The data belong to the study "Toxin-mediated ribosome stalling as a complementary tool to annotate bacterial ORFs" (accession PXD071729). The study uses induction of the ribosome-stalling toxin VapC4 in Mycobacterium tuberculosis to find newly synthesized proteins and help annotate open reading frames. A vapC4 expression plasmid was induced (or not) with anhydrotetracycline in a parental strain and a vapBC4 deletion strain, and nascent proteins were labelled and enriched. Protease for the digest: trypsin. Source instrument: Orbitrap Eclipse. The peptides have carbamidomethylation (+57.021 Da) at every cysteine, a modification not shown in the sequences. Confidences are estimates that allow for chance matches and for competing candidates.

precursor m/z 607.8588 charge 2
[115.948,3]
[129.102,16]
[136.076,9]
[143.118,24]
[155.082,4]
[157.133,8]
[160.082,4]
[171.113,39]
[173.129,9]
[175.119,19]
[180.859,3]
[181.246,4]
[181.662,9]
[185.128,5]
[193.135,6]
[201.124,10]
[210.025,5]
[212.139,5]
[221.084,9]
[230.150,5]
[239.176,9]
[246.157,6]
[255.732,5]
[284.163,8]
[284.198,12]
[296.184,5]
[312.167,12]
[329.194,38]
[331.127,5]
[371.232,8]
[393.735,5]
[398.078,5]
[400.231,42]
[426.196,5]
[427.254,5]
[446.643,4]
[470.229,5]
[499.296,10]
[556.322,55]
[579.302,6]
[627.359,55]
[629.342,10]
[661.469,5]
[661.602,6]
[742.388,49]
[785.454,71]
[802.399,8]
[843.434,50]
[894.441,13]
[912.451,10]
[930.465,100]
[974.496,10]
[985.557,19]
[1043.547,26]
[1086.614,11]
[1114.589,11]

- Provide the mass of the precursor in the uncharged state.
  It comes to 1213.703 Da, via (m/z − 1.00728) × 2.

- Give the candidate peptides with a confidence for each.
  KTTVPLVTEAR (99%)

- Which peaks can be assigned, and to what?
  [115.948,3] unknown
[129.102,16] unknown
[136.076,9] unknown
[143.118,24] unknown
[155.082,4] unknown
[157.133,8] unknown
[160.082,4] unknown
[171.113,39] unknown
[173.129,9] unknown
[175.119,19] y1
[180.859,3] unknown
[181.246,4] unknown
[181.662,9] unknown
[185.128,5] unknown
[193.135,6] unknown
[201.124,10] unknown
[210.025,5] unknown
[212.139,5] b2-18
[221.084,9] unknown
[230.150,5] b2
[239.176,9] unknown
[246.157,6] y2
[255.732,5] unknown
[284.163,8] unknown
[284.198,12] unknown
[296.184,5] unknown
[312.167,12] unknown
[329.194,38] unknown
[331.127,5] unknown
[371.232,8] unknown
[393.735,5] unknown
[398.078,5] unknown
[400.231,42] unknown
[426.196,5] unknown
[427.254,5] unknown
[446.643,4] unknown
[470.229,5] unknown
[499.296,10] unknown
[556.322,55] unknown
[579.302,6] unknown
[627.359,55] unknown
[629.342,10] unknown
[661.469,5] unknown
[661.602,6] unknown
[742.388,49] unknown
[785.454,71] y7
[802.399,8] unknown
[843.434,50] unknown
[894.441,13] unknown
[912.451,10] unknown
[930.465,100] unknown
[974.496,10] unknown
[985.557,19] y9
[1043.547,26] unknown
[1086.614,11] y10
[1114.589,11] unknown
Apparently also in the isolation window: VALSTDAGVAPGR, charge 2, m/z 607.33; its peaks: b2 171.113, b3 284.198, y3 329.194, y4 400.231, y5 499.296, y6 556.322, y7 627.359, y8 742.388, y9 843.434, y10 930.465, y11 1043.547, y12 1114.589